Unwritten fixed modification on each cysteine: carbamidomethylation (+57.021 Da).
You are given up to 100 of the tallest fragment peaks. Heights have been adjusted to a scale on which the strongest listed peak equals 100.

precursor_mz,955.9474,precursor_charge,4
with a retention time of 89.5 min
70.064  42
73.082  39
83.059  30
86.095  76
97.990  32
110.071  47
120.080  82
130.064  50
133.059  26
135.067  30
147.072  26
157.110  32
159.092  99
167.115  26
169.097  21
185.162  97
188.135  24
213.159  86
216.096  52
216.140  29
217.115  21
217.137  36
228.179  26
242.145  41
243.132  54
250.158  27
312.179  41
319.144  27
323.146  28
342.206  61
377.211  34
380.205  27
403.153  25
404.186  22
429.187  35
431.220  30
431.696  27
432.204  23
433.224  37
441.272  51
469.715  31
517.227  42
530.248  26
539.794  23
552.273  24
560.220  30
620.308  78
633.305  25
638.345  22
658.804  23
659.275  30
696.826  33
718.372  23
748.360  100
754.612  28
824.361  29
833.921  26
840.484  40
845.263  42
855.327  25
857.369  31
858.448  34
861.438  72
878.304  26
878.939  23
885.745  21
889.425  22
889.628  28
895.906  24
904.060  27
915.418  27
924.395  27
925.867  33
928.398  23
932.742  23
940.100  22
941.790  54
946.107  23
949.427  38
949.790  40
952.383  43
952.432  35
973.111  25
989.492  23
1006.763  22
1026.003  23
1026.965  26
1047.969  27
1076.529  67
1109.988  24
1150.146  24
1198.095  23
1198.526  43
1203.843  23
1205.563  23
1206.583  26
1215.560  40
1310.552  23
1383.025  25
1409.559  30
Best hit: LVEVDVDTEAYDESHAPGAIGFNWESQLQDQTTR [0.90]
Calculated mass: 3819.7500 Da | Precursor error: +2.7 ppm | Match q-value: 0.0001 | Precursor neutral mass: 3819.760 Da | Stretches of unproven order: L1-V2, D5-N23, D30-Q31, T32-R34
Marked peaks: 70.064 imm(P), 86.095 imm(L/I), 110.071 imm(H), 120.080 imm(F), 157.110 y1-H2O+, 159.092 imm(W), 185.162 a2+, 213.159 b2+, 342.206 b3+, 377.211 y3+, 431.220 y7++, 441.272 b4+, 530.248 y9-NH3++, 620.308 y5+, 748.360 y6+, 861.438 y7+, 989.492 y8+, 1076.529 y9+, 1205.563 y10+, 1215.560 b23++

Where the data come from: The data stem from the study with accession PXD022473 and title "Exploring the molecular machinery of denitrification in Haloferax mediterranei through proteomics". Sample species: Haloferax mediterranei ATCC 33500. Sample details: strain: R-4 (ATCC 33500); material: membrane fraction (detergent micelles); genotype: wild type; treatment: anaerobic with 50 mM nitrate (denitrifying); time: 6 days anaerobic incubation; medium: 20% salt water with 0.5% yeast extract; extract: Triton X-100 solubilised membrane proteins; method: reversed-phase peptide LC, positive ESI QTOF, Auto MS/MS. The proteins had been digested by trypsin. Fragmentation was done with CID.